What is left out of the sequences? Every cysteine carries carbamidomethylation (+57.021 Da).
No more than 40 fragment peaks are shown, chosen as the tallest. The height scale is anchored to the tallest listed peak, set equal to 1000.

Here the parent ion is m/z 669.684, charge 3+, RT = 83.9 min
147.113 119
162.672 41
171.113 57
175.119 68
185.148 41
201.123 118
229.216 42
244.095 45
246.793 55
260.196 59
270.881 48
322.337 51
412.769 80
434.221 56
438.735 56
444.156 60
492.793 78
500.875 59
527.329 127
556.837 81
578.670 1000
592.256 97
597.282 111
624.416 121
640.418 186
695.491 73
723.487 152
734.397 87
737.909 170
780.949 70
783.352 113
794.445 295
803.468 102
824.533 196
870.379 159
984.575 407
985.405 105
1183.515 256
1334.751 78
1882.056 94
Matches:
* LRLLQVTPTDSGEYVCR - confident, 99%
Modified residues: only the fixed ones; Molecular formula: C86H143N25O28S; Theoretical neutral mass: 2006.0255 Da; Share of listed intensity explained: 30%; Protein match: Basement membrane-specific heparan sulfate proteoglycan core protein (Hspg2, E9PZ16); Protein's organism: Mus musculus; Observed mass: 2006.030 Da; Order taken from the database: L1-Q5, P8-T9, G12-E13, V15-C16
Peak assignments: 175.12 (y1) | 412.77 (b7(2+)) | 434.22 (y3) | 592.26 (y10(2+)) | 597.28 (y4) | 624.42 (b5) | 695.49 (a6) | 723.49 (b6) | 783.35 (y6) | 824.53 (b7) | 870.38 (y7) | 985.41 (y8) | 1183.52 (y10)

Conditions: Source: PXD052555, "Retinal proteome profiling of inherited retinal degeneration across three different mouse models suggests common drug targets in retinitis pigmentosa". Species: Mus musculus. Retinal proteomes of inherited retinal degeneration mouse models were compared with age- and sex-matched wild-type mice to find shared disease pathways and possible drug targets in retinitis pigmentosa. This set holds the rd10 cohort reared in darkness to postnatal day 28, then moved to cyclic light and sampled at postnatal day 38, with 6 rd10 and 6 wild-type retinas analysed by data-dependent acquisition. The sample: material: retina; genotype: Pde6b rd10 homozygous; health: retinitis pigmentosa model; time: postnatal day 38; setting: dark rearing to postnatal day 28, then cyclic light rearing for 9 days; sex: female. Proteins were proteolysed with trypsin. The fragmentation method was HCD, and the measurements were made on Q Exactive.